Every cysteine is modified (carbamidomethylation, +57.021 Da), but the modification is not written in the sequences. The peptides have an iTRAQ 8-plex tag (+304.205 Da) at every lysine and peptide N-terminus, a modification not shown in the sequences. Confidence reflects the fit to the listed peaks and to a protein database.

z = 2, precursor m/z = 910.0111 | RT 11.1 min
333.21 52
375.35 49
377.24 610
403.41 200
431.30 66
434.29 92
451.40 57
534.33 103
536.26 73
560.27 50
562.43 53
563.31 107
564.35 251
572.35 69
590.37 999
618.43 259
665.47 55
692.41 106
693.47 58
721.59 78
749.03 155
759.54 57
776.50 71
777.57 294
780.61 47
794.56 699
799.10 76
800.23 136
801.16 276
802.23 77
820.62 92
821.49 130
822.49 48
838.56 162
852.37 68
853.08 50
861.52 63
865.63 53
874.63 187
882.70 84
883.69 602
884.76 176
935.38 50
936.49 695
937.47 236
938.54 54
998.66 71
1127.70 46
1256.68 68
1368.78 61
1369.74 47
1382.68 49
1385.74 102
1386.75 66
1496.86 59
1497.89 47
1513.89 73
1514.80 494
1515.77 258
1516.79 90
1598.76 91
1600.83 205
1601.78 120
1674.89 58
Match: EEEEDKK
P(correct): 0.99
Error: -3.4 ppm
Explained intensity: 29%
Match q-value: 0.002
Order not shown by the fragments: none
Fragment matches: 434.29 -> b1 | 451.40 -> y1 | 563.31 -> b2 | 564.35 -> y4^2 | 692.41 -> b3 | 821.49 -> b4 | 822.49 -> b4 isotope | 865.63 -> y2-18 | 883.69 -> y2 | 884.76 -> y2 isotope | 936.49 -> b5 | 937.47 -> b5 isotope | 998.66 -> y3 | 1127.70 -> y4 | 1256.68 -> y5 | 1385.74 -> y6 | 1386.75 -> y6 isotope

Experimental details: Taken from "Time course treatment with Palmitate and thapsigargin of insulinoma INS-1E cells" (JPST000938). The biological source of the sample is Rattus rattus. Sample details: material: INS-1E insulinoma cells; strain: INS-1E. The proteins underwent trypsin digestion. For these measurements the instrument was LTQ Orbitrap Velos and fragmentation was done by CID. Fragment masses are of low resolution, good to about 0.5 m/z.